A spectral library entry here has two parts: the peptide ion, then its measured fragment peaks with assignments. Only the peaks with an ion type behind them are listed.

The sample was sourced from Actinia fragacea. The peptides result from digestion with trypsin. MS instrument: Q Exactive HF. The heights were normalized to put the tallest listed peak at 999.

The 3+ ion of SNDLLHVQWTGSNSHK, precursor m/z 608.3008
101.0709 <300> "imm Q"
110.0712 <999> "imm H"
129.1018 <613> "y1-18"
130.0859 <281> "y1-17"
147.1122 <655> "y1"
159.0911 <720> "imm W"
185.0550 <195> "b2-17"
202.0812 <596> "b2"
234.1226 <345> "y4-18^2"
284.1712 <184> "y2"
317.1078 <346> "b3"
350.2170 <430> "int LHV"
479.2599 <208> "int DLLH"
629.2957 <724> "y6"
640.8071 <292> "y11^2"
730.3430 <500> "y7"
811.4040 <243> "y14^2"
916.4174 <265> "y8"
1044.4829 <186> "y9"
1143.5447 <272> "y10"
P(correct): 99%

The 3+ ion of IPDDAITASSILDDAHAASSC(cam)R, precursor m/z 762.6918
110.0712 <243> "imm H"
175.1184 <119> "y1"
183.1483 <192> "a2"
302.0966 <175> "int DDA"
328.1123 <552> "int PDD"
394.6749 <270> "y7^2"
399.1491 <920> "int PDDA"
441.1944 <155> "b4"
484.2379 <317> "a5"
487.7073 <116> "y9^2"
509.2112 <286> "y4"
512.2321 <543> "b5"
580.2476 <438> "y5"
601.7599 <197> "y11^2"
651.2838 <632> "y6"
658.3010 <117> "y12^2"
701.8180 <174> "y13^2"
724.9952 <449> "y21^3"
745.3342 <460> "y14^2"
780.8530 <380> "y15^2"
788.3436 <317> "y7"
822.3679 <114> "y16-18^2"
831.3759 <999> "y16^2"
859.3792 <293> "y8"
887.9175 <324> "y17^2"
923.4340 <166> "y18^2"
974.4045 <239> "y9"
980.9446 <116> "y19^2"
1038.4651 <125> "y20^2"
1089.4308 <443> "y10"
1202.5148 <418> "y11"
P(correct): 99%

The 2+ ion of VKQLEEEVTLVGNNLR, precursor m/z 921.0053
101.0709 <115> "imm Q"
175.1181 <248> "y1"
214.1537 <150> "int QL-28"
215.1382 <134> "int TL"
228.1691 <630> "b2"
241.0803 <159> "int EE-18"
242.1488 <187> "int QL"
259.0906 <183> "int EE"
338.2164 <166> "b3-18"
339.2003 <165> "b3-17"
356.2276 <528> "b3"
371.1895 <148> "int QLE"
469.3096 <158> "b4"
573.3074 <999> "y5"
598.3510 <170> "b5"
672.3756 <557> "y6"
727.3952 <190> "b6"
785.4557 <430> "y7"
798.4126 <232> "y14-18^2"
856.4299 <179> "b7"
871.4626 <192> "y15^2"
886.5056 <914> "y8"
912.5004 <123> "prec-17^2"
955.4990 <171> "b8"
985.5723 <557> "y9"
1114.6155 <578> "y10"
1169.6320 <139> "b10"
1243.6561 <674> "y11"
1268.6932 <224> "b11"
1355.6862 <200> "y12-17"
1372.7001 <946> "y12"
1485.7834 <774> "y13"
1596.8055 <201> "y14-17"
1613.8352 <339> "y14"
P(correct): 99%

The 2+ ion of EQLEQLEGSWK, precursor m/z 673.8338
101.0707 <62> "imm Q"
102.0548 <326> "a1"
129.1015 <72> "y1-18"
130.0856 <108> "y1-17"
147.1120 <214> "y1"
159.0908 <104> "imm W"
214.1534 <47> "int QL-28"
215.1379 <119> "int LE-28"
225.1221 <54> "int LE-18"
230.1121 <62> "a2"
240.0965 <999> "b2-18"
241.0808 <203> "b2-17"
242.1486 <90> "int QL"
243.1327 <382> "int LE"
258.1071 <733> "b2"
316.1636 <36> "y2-17"
333.1903 <290> "y2"
353.1799 <569> "b3-18"
354.1629 <63> "b3-17"
371.1904 <278> "b3"
415.2121 <32> "y7-18^2"
420.2214 <166> "y3"
459.2309 <70> "y4-18"
477.2425 <683> "y4"
482.2216 <184> "b4-18"
500.2323 <44> "b4"
588.2744 <134> "y5-18"
600.3015 <76> "y10-18^2"
606.2845 <616> "y5"
610.2766 <65> "b5-18"
719.3677 <660> "y6"
723.3629 <77> "b6-18"
829.4155 <119> "y7-18"
830.4012 <427> "y7-17"
847.4258 <480> "y7"
958.4557 <204> "y8-18"
976.4670 <843> "y8"
1071.5385 <52> "y9-18"
1072.5248 <41> "y9-17"
1089.5510 <771> "y9"
1200.5739 <54> "y10-17"
P(correct): 99%